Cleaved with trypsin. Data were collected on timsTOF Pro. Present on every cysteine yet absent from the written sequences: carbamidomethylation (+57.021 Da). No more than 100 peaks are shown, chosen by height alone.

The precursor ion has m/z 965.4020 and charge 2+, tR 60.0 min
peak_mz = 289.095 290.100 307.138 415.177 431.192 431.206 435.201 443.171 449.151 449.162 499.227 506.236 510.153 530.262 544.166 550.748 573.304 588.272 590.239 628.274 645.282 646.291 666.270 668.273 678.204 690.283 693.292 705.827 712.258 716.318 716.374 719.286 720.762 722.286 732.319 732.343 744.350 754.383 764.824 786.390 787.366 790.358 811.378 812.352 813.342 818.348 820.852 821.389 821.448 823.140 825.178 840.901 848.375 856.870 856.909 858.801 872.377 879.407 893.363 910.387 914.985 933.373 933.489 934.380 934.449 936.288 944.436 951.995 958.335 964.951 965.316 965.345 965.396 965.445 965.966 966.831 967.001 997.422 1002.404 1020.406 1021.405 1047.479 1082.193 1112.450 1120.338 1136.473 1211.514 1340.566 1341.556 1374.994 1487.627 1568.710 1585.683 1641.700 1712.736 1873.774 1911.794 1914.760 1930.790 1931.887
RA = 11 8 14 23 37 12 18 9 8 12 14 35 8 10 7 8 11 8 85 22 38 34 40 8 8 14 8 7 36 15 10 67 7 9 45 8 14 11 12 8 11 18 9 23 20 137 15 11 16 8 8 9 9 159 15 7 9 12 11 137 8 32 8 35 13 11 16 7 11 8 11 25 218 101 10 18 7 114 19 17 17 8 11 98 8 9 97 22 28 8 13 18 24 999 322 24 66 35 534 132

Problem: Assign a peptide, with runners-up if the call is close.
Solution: GCAPGFEVDSPFCAQCK - 0.99

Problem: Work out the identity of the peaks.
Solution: 289.095 (b3), 307.138 (y2), 415.177 (a5), 431.192 (int. PGFE), 435.201 (y3), 443.171 (b5), 506.236 (y4), 530.262 (int. PGFEV), 590.239 (b6), 645.282 (int. PGFEVD), 666.270 (y5), 719.286 (b7), 790.358 (a8), 812.352 (y14-18^2), 813.342 (y6), 818.348 (b8), 856.870 (y15^2), 893.363 (y7-17), 910.387 (y7), 933.373 (b9), 934.380 (b9 M+1), 965.396 (parent^2), 997.422 (y8), 1002.404 (b10-18), 1020.406 (b10), 1021.405 (b10 M+1), 1112.450 (y9), 1211.514 (y10), 1340.566 (y11), 1487.627 (y12), 1641.700 (y14), 1712.736 (y15)

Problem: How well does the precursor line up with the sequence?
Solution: The calculated m/z comes out at 965.4000, for an error of +2.0 ppm.

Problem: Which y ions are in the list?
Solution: y2, y3, y4, y5, y6, y7, y8, y9, y10, y11, y12, y14 and y15.

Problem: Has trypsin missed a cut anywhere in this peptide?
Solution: The peptide contains none.